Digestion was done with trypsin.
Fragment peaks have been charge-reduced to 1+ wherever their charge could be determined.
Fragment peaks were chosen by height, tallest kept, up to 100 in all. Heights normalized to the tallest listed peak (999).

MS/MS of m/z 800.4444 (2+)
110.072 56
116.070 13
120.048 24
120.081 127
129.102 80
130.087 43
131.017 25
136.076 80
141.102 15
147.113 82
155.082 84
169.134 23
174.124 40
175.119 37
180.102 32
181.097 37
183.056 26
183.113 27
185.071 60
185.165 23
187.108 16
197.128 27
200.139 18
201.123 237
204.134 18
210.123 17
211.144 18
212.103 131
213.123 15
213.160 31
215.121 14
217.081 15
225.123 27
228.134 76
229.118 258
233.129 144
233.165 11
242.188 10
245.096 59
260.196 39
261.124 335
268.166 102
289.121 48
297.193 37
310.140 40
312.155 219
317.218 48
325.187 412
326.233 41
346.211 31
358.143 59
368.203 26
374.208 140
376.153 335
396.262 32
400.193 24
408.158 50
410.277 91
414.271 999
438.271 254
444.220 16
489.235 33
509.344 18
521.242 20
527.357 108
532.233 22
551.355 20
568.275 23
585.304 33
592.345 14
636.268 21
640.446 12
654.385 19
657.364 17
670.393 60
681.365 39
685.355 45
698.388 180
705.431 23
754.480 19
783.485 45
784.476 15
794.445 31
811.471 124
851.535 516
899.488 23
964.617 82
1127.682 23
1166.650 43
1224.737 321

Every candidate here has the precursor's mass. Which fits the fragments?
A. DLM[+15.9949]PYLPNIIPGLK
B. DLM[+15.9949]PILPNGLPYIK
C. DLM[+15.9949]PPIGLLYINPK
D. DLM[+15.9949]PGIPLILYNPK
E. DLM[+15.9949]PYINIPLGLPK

Selected: A, DLM[+15.9949]PYLPNIIPGLK. b and y ions that find a matching peak: 13 for A, 6 for B, 5 for C, 5 for D and 10 for E.

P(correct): 99%
Interpreted peaks: 147.113 [y1 +K] | 260.196 [y2 +L] | 317.218 [y3 +G] | 414.271 [y4 +P] | 527.357 [y5 +I] | 754.480 [y7 +NI] | 851.535 [y8 +P] | 964.617 [y9 +L] | 1127.682 [y10 +Y] | 1224.737 [y11 +P] | 229.118 [b2 +DL] | 376.153 [b3 +M[+15.9949]] | 636.268 [b5 +PY] | 129.102 [y1-H2O] | 130.087 [y1-NH3] | 242.188 [y2-H2O] | 396.262 [y4-H2O] | 312.155 [b3-CH4SO] | 358.143 [b3-H2O] | 685.355 [b6-CH4SO] | 201.123 [a2] | 155.082 [PG internal] | 200.139 [NI-CO internal] | 211.144 [LP internal] | 212.103 [PN internal] | 228.134 [NI internal] | 233.129 [PY-CO internal] | 245.096 [M[+15.9949]P internal] | 261.124 [PY internal] | 268.166 [IPG internal] | 325.187 [LPN internal] | 374.208 [PYL internal] | 408.158 [M[+15.9949]PY internal] | 438.271 [LPNI internal] | 521.242 [LM[+15.9949]PY internal] | 585.304 [PYLPN internal] | 592.345 [PNIIPG internal] | 698.388 [PYLPNI internal] | 136.076 [Imm-Y]